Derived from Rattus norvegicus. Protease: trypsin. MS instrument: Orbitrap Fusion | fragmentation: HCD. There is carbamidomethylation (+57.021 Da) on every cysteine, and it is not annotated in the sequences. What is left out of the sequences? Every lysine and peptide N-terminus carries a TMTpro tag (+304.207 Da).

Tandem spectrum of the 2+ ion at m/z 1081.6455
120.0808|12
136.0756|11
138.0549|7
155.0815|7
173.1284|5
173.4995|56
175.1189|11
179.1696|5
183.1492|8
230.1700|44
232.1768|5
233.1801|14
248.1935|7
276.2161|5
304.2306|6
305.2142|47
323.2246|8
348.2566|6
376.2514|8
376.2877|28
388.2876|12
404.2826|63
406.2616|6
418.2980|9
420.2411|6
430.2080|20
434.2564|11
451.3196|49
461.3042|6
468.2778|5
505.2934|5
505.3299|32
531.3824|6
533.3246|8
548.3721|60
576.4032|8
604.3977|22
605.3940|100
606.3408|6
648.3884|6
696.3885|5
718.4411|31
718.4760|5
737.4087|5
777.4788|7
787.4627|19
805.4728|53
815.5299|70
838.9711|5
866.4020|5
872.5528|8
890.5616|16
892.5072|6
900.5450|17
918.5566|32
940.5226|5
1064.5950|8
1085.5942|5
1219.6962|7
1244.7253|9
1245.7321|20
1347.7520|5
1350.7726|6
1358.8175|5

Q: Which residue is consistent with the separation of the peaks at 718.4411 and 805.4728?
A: Peak-to-peak difference 87.0317; matches serine (S), residue mass 87.0320.

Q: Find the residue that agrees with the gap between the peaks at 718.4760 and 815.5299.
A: The residue mass of proline (P) is 97.0528, which matches the gap of 97.0539.

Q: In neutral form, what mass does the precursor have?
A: The expression (m/z − 1.00728) × 2 evaluates to 2161.276 Da.

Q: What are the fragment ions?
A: 120.0808 [imm F] | 155.0815 [internal PG] | 305.2142 [tag ion] | 376.2877 [a1] | 404.2826 [b1] | 430.2080 [internal PGFQ] | 451.3196 [y1] | 505.3299 [b2] | 548.3721 [y2] | 576.4032 [a3] | 604.3977 [b3] | 605.3940 [y3] | 718.4411 [b4] | 718.4760 [y4] | 777.4788 [a5] | 787.4627 [b5-H2O] | 805.4728 [b5] | 815.5299 [y5] | 890.5616 [a6] | 900.5450 [b6-H2O] | 918.5566 [b6] | 1219.6962 [b9] | 1244.7253 [y9] | 1347.7520 [b10]

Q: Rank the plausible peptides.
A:
1. VTVNSLPGFQPIGPK [0.99]

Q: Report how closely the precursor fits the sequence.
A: Using the theoretical m/z of 1081.6451, one obtains an error of +0.4 ppm.